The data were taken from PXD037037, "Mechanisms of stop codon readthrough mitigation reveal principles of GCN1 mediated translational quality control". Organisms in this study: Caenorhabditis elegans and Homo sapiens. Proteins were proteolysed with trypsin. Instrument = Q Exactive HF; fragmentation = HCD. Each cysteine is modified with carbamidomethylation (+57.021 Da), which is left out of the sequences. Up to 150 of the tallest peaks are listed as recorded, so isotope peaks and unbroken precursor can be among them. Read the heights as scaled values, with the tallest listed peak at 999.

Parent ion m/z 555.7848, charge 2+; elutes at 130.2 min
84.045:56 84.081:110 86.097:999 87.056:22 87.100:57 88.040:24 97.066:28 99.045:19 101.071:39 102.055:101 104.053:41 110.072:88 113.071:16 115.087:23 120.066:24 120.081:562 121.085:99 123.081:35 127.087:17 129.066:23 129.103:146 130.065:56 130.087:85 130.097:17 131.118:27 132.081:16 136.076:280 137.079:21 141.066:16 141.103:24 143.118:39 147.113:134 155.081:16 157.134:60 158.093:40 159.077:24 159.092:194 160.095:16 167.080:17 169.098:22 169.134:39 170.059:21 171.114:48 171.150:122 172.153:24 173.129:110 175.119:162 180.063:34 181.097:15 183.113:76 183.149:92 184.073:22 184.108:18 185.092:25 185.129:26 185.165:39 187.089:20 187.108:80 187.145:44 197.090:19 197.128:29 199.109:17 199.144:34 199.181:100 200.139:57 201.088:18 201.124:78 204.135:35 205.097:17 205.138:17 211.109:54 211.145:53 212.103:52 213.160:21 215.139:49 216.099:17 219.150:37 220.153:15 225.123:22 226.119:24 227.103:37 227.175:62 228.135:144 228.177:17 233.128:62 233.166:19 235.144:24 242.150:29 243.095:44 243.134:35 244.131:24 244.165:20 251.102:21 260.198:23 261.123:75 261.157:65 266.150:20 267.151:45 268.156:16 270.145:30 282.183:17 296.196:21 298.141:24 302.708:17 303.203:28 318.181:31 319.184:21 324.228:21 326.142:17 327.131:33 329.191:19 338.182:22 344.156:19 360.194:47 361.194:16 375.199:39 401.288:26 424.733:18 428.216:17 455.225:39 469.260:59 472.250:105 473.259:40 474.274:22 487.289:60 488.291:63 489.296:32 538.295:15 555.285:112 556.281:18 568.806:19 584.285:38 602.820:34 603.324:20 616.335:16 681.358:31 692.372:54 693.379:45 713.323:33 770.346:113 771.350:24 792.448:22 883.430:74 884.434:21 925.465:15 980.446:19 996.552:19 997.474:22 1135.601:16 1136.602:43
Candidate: LNLGEDFFR
Confidence: near certain
PTMs: none; Formula: C51H75N13O15; Monoisotopic mass: 1109.5506 Da; Precursor mass error: +4.0 ppm; Protein: tRNA (32-2'-O)-methyltransferase regulator THADA (CELE_Y92H12A.5, W6RTG0); Residues: 168-176; Species: Caenorhabditis elegans
Peak annotations: imm(L/I) at 86.097 | imm(F) at 120.081 | y1 at 175.119 | b2 at 228.135 | y6 at 770.346 | imm(E) at 102.055 | imm(F) 13C at 121.085 | y7 at 883.430 | y3 at 469.260 | imm(L/I) 13C at 87.100 | a2 at 200.139 | imm(E-H2O) at 84.045 | b2-NH3 at 211.109 | y1-NH3 at 158.093 | y4 at 584.285 | y5 at 713.323 | imm(D) at 88.040 | y6 13C at 771.350 | imm(N) at 87.056 | y8 at 997.474 | y7 13C at 884.434 | y8-NH3 at 980.446
Probably mixed in: IGFVGFPSVGK (2+, m/z 554.32): y1 at 147.113 | b2 at 171.114 | y2 at 204.135 | y3 at 303.203 | b3 at 318.181 | b5 at 474.274 | y5 at 487.289